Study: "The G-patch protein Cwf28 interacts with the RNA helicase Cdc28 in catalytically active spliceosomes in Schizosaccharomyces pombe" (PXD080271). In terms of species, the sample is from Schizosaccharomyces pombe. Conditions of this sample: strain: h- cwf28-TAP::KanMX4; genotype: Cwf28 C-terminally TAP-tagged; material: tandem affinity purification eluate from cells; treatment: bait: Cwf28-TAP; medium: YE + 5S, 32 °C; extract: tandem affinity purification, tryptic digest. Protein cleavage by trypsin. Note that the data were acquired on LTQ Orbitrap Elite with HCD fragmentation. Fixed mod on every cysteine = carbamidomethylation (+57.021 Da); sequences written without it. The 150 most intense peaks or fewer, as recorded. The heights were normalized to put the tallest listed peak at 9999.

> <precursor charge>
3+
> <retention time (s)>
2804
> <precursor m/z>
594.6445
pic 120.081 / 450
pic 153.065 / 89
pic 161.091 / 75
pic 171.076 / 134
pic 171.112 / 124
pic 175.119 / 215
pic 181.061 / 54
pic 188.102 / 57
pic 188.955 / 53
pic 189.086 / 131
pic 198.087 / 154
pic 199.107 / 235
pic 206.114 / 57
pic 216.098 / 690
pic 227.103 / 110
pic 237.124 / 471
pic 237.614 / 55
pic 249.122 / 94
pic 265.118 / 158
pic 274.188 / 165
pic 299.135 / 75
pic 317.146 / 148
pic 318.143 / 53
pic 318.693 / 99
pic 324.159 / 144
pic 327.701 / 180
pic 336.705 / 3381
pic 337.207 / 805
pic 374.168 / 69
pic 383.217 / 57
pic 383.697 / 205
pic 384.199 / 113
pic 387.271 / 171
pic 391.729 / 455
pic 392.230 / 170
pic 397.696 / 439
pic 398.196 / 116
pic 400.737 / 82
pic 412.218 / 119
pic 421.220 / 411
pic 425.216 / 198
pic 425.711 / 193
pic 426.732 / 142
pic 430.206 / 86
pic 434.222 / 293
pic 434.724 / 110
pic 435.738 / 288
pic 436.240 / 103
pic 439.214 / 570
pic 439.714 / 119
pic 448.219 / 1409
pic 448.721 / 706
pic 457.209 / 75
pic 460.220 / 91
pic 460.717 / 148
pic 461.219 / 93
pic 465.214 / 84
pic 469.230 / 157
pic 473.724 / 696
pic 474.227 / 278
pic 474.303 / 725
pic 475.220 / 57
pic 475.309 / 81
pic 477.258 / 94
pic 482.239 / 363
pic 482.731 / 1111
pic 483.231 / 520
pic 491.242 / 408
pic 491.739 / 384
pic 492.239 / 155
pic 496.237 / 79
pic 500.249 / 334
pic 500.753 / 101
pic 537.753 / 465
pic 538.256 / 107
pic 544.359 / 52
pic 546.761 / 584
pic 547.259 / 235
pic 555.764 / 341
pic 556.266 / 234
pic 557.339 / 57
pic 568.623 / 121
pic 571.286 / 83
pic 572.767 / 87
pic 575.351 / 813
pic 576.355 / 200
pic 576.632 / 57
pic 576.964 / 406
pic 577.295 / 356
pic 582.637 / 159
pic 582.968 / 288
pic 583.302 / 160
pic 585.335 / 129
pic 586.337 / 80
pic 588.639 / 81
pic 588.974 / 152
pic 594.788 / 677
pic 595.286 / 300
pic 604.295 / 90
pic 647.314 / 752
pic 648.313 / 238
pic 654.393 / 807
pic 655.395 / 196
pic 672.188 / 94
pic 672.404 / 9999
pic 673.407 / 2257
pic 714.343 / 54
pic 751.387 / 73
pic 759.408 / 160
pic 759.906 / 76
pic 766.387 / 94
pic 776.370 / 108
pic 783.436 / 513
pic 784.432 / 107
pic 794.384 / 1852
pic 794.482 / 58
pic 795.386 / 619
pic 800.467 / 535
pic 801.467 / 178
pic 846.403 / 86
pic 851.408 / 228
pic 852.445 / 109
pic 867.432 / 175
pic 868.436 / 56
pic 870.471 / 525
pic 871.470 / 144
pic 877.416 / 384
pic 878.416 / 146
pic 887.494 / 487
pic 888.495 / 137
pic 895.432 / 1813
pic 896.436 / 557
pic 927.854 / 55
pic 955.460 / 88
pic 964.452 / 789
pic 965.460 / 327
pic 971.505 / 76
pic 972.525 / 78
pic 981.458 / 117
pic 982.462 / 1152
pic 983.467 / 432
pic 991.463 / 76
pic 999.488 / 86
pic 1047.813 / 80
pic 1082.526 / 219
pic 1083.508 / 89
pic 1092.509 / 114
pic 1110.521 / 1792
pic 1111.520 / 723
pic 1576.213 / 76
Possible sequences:
1) TYRPEFTSQPTSLVR (0.99)
Formula: C79H124N22O25
Calculated mass: 1780.9108 Da
Intensity explained: 82%
Bond coverage: 12 of 14
Measured neutral mass: 1780.912 Da
Residues whose order the peaks leave open: T1-Y2, P4-E5
Marked peaks:
* 175.119 = y1
* 274.188 = y2
* 387.271 = y3
* 474.303 = y4
* 575.351 = y5
* 672.404 = y6
* 336.705 = y6++
* 800.467 = y7
* 400.737 = y7++
* 887.494 = y8
* 759.408 = y13++
* 265.118 = b2
* 421.220 = b3
* 647.314 = b5
* 324.159 = b5++
* 794.384 = b6
* 397.696 = b6++
* 895.432 = b7
* 448.219 = b7++
* 982.462 = b8
* 1110.521 = b9
* 555.764 = b9++
* 604.295 = b10++
* 557.339 = y5-H2O
* 654.393 = y6-H2O
* 327.701 = y6-H2O++
* 783.436 = y7-NH3
* 391.729 = y7-H2O++
* 870.471 = y8-NH3
* 435.738 = y8-NH3++
* 776.370 = b6-H2O
* 877.416 = b7-H2O
* 439.214 = b7-H2O++
* 964.452 = b8-H2O
* 482.731 = b8-H2O++
* 1092.509 = b9-H2O
* 546.761 = b9-H2O++
* 237.124 = a2
* 766.387 = a6
* 867.432 = a7
* 1082.526 = a9
* 588.639 = parent-H2O+++
* 588.974 = parent-NH3+++
* 161.091 = int. TS-CO
* 171.076 = int. TS-H2O
* 171.112 = int. PT-CO
* 188.102 = int. SQ-CO
* 189.086 = int. TS
* 198.087 = int. SQ-H2O
* 199.107 = int. PT
* 216.098 = int. SQ
* 227.103 = int. PE
* 249.122 = int. FT
* 299.135 = int. TSQ-H2O
* 317.146 = int. TSQ
* 374.168 = int. PEF
* 475.220 = int. PEFT
* 120.081 = immonium F
* 337.207 = y6++ iso1
* 392.230 = y7-H2O++ iso1
* 398.196 = b6++ iso1
* 436.240 = y8-NH3++ iso1
* 439.714 = b7-H2O++ iso1
* 448.721 = b7++ iso1
* 475.309 = y4 iso1
* 483.231 = b8-H2O++ iso1
* 547.259 = b9-H2O++ iso1
* 556.266 = b9++ iso1
* 576.355 = y5 iso1
* 648.313 = b5 iso1
* 655.395 = y6-H2O iso1
* 673.407 = y6 iso1
* 759.906 = y13++ iso1
* 784.432 = y7-NH3 iso1
* 795.386 = b6 iso1
* 801.467 = y7 iso1
* 868.436 = a7 iso1
* 871.470 = y8-NH3 iso1
* 878.416 = b7-H2O iso1
* 888.495 = y8 iso1
* 896.436 = b7 iso1
* 965.460 = b8-H2O iso1
* 983.467 = b8 iso1
* 1111.520 = b9 iso1